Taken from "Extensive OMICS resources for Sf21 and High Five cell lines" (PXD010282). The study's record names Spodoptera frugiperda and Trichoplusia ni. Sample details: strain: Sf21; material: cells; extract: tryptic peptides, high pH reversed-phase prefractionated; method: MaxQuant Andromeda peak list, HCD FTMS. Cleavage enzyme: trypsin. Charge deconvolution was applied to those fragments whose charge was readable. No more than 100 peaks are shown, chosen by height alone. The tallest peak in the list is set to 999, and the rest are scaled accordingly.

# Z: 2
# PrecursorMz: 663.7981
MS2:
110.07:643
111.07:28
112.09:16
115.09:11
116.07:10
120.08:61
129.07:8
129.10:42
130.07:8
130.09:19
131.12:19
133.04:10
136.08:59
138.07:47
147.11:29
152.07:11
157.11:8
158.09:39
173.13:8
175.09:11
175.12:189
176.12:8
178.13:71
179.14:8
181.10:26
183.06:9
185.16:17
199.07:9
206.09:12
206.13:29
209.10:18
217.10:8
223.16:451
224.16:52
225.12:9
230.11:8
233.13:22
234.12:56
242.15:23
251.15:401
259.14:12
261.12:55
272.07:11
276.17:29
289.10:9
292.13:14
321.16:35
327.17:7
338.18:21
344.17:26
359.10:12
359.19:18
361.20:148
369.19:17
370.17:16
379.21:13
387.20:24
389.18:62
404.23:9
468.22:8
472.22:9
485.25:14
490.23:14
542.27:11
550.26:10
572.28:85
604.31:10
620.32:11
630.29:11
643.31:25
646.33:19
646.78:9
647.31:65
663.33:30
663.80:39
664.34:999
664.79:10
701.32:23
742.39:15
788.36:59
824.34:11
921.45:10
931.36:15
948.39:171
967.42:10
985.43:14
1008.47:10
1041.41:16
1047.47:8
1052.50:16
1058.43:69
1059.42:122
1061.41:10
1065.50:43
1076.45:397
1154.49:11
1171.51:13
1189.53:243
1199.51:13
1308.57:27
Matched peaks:
- Imm-H, 110.07
- Imm-H isotope, 111.07
- Imm-R-17, 112.09
- Imm-F, 120.08
- Imm-C(cam), 133.04
- Imm-Y, 136.08
- y1-18, 157.11
- y1-17, 158.09
- y1, 175.12
- y1 isotope, 176.12
- a2, 223.16
- a2 isotope, 224.16
- internal-LQ, 242.15
- b2, 251.15
- internal-QC[Carbamidomethyl], 289.10
- y2-17, 321.16
- y2, 338.18
- b3-18, 361.20
- b3, 379.21
- y3-17, 468.22
- y3, 485.25
- y4, 572.28
- parent(2+), 663.80
- y5, 701.32
- y6, 788.36
- b7-18, 824.34
- y7-17, 931.36
- y7, 948.39
- y8-18, 1058.43
- y8-17, 1059.42
- y8, 1076.45
- y9-18, 1171.51
- y9, 1189.53
Interpretation: HLQC[Carbamidomethyl]SESFYR, probability 0.99
PTMs: carbamidomethylation on C4; Elemental formula: C57H83N17O18S; Calculated mass: 1325.5823 Da; Error: -0.5 ppm; Share of listed intensity explained: 61%; Backbone bonds with an ion: 9 of 9; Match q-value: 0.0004; Order taken from the database: none